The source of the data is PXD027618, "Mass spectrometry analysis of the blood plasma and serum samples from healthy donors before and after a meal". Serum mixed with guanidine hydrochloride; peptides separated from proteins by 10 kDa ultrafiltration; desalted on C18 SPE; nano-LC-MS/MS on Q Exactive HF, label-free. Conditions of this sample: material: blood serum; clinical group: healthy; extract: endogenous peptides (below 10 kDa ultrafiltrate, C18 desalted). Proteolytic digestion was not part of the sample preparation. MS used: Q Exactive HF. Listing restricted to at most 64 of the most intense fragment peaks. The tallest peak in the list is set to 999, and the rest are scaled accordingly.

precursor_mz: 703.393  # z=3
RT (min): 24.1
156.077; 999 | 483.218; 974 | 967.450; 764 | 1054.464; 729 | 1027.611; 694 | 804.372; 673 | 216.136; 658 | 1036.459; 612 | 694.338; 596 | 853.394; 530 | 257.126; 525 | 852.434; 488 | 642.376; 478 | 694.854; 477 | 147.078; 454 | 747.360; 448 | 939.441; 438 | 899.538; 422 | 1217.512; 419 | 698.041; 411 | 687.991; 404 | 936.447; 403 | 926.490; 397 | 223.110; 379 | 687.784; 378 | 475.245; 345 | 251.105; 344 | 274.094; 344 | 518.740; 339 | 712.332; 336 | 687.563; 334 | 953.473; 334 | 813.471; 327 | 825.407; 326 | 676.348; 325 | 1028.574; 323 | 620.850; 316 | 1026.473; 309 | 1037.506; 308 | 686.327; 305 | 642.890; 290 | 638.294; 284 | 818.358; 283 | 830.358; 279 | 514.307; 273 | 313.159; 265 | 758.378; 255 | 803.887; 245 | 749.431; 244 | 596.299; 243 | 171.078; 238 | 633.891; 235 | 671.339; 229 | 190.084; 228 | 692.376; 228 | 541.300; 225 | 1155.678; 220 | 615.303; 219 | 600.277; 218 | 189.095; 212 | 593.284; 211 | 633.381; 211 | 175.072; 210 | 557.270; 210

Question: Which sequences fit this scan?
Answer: GKLRSPFLQKQLTQPETH
Estimated confidence: 0.99

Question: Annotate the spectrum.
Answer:
* 156.077 = y1
* 257.126 = y2
* 483.218 = y4
* 514.307 = b9(2+)
* 541.300 = y9(2+)
* 593.284 = y5-18
* 596.299 = y10-18(2+)
* 633.381 = b11-18(2+)
* 633.891 = b11-17(2+)
* 642.376 = b11(2+)
* 694.338 = y6-18
* 712.332 = y6
* 749.431 = b13(2+)
* 813.471 = b14(2+)
* 825.407 = y7
* 899.538 = b8
* 926.490 = b16(2+)
* 936.447 = y8-17
* 953.473 = y8
* 1027.611 = b9
* 1155.678 = b10

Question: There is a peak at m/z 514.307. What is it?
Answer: The identity of the m/z 514.307 peak is b9(2+): the first 9 residues (GKLRSPFLQ), charge 2+.